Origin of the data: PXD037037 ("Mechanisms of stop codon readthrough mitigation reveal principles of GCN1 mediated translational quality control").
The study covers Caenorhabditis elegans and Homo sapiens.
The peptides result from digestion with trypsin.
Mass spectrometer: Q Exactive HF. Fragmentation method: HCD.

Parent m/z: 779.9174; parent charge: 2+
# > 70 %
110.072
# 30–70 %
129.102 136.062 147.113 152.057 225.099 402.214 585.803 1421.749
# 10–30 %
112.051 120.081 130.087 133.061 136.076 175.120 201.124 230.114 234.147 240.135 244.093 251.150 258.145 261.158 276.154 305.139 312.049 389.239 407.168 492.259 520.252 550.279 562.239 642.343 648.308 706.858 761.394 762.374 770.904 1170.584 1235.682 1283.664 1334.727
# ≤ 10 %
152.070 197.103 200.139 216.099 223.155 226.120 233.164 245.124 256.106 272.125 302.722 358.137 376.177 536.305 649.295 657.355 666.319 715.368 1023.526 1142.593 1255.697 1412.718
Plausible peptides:
1. HSVSVDREIFIEK (0.99)
Formula: C69H111N19O22 | Calculated mass: 1557.8151 Da | Precursor mass error: +3.3 ppm | Share of listed intensity explained: 54% | Bonds covered: 7 of 12 | From protein: Probable glutamine--tRNA ligase (qars-1, O62431) | Position in protein: 612-624 | Organism: Caenorhabditis elegans | Observed mass: 1557.820 Da | Residues the ladder does not order: S4-I9
Annotation: y1 = 147.11; y2 = 276.15; y3 = 389.24; y4 = 536.31; y10 = 1235.68; y11 = 1334.73; y12 = 1421.75; b2 = 225.10; b9 = 1023.53; b10 = 1170.58; b10^2+ = 585.80; b11 = 1283.66; b11^2+ = 642.34; b12 = 1412.72; b12^2+ = 706.86; y1-H2O = 129.10; y1-NH3 = 130.09; y2-H2O = 258.15; y6-NH3 = 761.39; b5-H2O = 492.26; a2 = 197.10; a10 = 1142.59; precursor-H2O^2+ = 770.90; IF-CO internal = 233.16; IF internal = 261.16; imm H = 110.07; imm F = 120.08